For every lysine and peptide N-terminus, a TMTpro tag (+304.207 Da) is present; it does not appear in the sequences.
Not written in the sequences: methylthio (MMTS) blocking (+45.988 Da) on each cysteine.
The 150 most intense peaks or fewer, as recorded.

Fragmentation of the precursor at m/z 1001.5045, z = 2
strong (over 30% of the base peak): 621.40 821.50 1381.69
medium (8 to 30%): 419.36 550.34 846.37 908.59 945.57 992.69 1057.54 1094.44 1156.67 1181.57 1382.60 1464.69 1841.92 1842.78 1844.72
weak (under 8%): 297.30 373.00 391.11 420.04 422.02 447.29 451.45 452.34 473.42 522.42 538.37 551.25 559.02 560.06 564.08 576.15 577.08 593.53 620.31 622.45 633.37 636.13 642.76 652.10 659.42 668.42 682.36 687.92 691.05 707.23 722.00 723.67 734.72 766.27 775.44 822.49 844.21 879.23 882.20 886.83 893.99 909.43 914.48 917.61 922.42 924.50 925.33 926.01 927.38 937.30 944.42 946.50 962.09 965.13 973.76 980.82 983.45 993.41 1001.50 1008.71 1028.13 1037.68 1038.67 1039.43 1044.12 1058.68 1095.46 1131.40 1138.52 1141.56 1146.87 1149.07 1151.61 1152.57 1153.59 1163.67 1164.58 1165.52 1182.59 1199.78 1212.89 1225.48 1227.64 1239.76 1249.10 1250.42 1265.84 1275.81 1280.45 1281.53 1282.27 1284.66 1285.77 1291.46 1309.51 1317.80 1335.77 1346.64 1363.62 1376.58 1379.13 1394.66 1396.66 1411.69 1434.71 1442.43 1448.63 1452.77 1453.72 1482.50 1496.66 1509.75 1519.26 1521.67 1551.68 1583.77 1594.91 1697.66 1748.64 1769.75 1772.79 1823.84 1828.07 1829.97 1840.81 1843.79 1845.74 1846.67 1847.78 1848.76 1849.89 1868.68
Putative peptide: NMAPGAVCSPGESK (99%)
Modifications: only the fixed ones
Calculated mass: 2000.9979 Da
Matched intensity: 64%
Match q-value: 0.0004
Protein match: 182 kDa tankyrase-1-binding protein (TNKS1BP1, Q9C0C2)
Position in protein: 1289-1302
Taxon: Homo sapiens
Order not shown by the fragments: P4-G5, P10-G11
Peak annotations: 1381.69 [y11] | 621.40 [b3] | 821.50 [y5] | 1057.54 [y7] | 550.34 [b2] | 1382.60 [y11 13C] | 992.69 [parent-H2O++] | 945.57 [b7] | 1181.57 [b9] | 846.37 [b6] | 1464.69 [b12] | 419.36 [b1] | 1156.67 [y8] | 908.59 [y6] | 1094.44 [b8] | 1452.77 [y12] | 1583.77 [y13] | 538.37 [y2] | 1363.62 [y11-H2O] | 522.42 [a2] | 1335.77 [b11] | 1095.46 [b8 13C] | 1153.59 [a9] | 1227.64 [y9] | 1453.72 [y12 13C] | 1138.52 [y8-H2O] | 909.43 [y6 13C] | 622.45 [b3 13C] | 451.45 [y1] | 1039.43 [y7-H2O] | 551.25 [b2 13C] | 946.50 [b7 13C] | 1058.68 [y7 13C] | 822.49 [y5 13C] | 1182.59 [b9 13C]

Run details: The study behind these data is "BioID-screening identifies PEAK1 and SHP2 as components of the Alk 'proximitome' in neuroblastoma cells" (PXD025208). The sample was obtained from Homo sapiens. Sample details: strain: neuroblastoma cell line expressing inducible ALK-BirA*; material: cells; extract: streptavidin pull-down of biotinylated proteins. Protease: trypsin. Spectra were recorded on Orbitrap Fusion Lumos using CID fragmentation. MS2 resolution: low (0.5 m/z tolerance).